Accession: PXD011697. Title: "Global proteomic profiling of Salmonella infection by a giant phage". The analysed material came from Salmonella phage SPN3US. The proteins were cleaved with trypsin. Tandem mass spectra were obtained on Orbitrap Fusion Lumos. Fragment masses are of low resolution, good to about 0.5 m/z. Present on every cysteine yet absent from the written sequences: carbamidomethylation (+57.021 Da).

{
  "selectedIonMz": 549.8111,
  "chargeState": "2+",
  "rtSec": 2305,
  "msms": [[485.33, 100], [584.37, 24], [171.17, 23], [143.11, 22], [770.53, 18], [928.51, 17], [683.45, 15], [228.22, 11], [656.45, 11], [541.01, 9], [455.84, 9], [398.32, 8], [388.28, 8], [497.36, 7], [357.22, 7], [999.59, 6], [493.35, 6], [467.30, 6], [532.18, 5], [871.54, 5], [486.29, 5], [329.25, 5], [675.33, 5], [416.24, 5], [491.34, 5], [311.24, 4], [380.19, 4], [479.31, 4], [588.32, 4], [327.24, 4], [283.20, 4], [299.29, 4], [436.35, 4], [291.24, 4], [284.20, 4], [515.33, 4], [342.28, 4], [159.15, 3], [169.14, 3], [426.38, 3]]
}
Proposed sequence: VAGTSVVPPSGK
Reliability: 99%
PTMs: none | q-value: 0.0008
Peak assignments: 291.24 (y3); 388.28 (y4); 485.33 (y5); 584.37 (y6); 683.45 (y7); 342.28 (y7++); 770.53 (y8); 871.54 (y9); 436.35 (y9++); 928.51 (y10); 999.59 (y11); 171.17 (b2); 228.22 (b3); 329.25 (b4); 416.24 (b5); 515.33 (b6); 467.30 (y5-H2O); 455.84 (y10-H2O++); 491.34 (y11-H2O++); 311.24 (b4-H2O); 398.32 (b5-H2O); 497.36 (b6-H2O); 143.11 (a2); 541.01 (prec-H2O++); 486.29 (y5 iso1)